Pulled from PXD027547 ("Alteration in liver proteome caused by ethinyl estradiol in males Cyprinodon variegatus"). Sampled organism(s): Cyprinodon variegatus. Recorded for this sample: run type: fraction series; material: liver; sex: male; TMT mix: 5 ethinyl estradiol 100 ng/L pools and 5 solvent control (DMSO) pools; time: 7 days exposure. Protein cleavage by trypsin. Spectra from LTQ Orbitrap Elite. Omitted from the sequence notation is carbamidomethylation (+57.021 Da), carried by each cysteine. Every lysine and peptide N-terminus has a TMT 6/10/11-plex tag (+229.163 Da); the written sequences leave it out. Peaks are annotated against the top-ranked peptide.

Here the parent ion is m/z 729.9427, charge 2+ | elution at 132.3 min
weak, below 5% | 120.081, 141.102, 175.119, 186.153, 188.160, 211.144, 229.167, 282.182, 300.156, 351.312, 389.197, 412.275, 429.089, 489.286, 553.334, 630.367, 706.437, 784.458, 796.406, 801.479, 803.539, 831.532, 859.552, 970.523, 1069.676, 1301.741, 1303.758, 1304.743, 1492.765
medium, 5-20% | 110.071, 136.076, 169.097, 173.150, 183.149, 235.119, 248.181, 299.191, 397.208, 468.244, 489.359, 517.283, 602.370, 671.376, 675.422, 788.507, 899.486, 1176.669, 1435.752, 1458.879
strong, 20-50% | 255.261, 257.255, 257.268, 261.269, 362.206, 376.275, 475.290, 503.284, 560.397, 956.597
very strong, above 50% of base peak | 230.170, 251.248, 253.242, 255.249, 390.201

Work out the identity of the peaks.
mz,ion
230.170,tag ion
282.182,IPA internal
300.156,ALD internal
362.206,a1+
376.275,y1+
390.201,b1+
397.208,PALD internal
468.244,PALDA internal
475.290,a2+
489.359,y2+
503.284,b2+
560.397,y3+
671.376,b4+
675.422,y4+
784.458,b5+
788.507,y5+
859.552,y6+
899.486,b6+
956.597,y7+
970.523,b7+
1069.676,y8+
1458.879,precursor+

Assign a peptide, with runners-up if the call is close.
- CIPALDALK	0.99